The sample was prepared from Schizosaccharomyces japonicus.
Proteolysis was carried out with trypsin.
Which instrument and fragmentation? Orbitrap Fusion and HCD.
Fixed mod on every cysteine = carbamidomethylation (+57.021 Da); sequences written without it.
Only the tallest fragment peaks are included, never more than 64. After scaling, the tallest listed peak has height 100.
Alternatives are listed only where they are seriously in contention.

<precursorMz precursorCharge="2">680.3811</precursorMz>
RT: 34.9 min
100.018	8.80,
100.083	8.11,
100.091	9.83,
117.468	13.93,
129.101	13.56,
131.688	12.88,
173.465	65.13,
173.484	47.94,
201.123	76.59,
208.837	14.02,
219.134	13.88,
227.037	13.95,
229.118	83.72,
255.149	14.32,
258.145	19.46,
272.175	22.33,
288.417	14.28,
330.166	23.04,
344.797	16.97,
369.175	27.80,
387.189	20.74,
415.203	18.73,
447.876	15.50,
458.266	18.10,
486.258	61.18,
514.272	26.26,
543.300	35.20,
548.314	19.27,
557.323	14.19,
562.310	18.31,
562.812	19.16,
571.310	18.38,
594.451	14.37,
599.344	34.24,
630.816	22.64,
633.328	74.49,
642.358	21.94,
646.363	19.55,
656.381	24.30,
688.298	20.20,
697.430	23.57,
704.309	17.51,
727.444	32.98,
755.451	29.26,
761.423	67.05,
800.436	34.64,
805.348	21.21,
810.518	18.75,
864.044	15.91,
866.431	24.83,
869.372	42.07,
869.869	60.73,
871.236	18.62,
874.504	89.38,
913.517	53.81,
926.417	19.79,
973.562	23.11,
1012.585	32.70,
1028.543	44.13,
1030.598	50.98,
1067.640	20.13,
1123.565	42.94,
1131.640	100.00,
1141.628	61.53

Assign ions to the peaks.
219.13 y2 +VT, 633.33 y6, 761.42 y7 +K, 874.50 y8 +I, 973.56 y9 +V, 1030.60 y10 +G, 1131.64 y11 +T, 229.12 b2 +VE, 330.17 b3 +T, 387.19 b4 +G, 486.26 b5 +V, 599.34 b6 +I, 727.44 b7 +K, 1028.54 b10 +PGM(ox), 1141.63 b11 +I, 571.31 b11²⁺, 1012.59 y10-H2O, 1067.64 y11-CH4SO, 557.32 y11-H2O²⁺, 369.18 b4-H2O, 562.31 b11-H2O²⁺, 562.81 b11-NH3²⁺, 201.12 a2, 258.15 internal-TGV, 415.20 internal-PGM(ox)I, 514.27 internal-PGM(ox)IV

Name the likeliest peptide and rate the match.
  VETGVIKPGM(ox)IVT [0.95]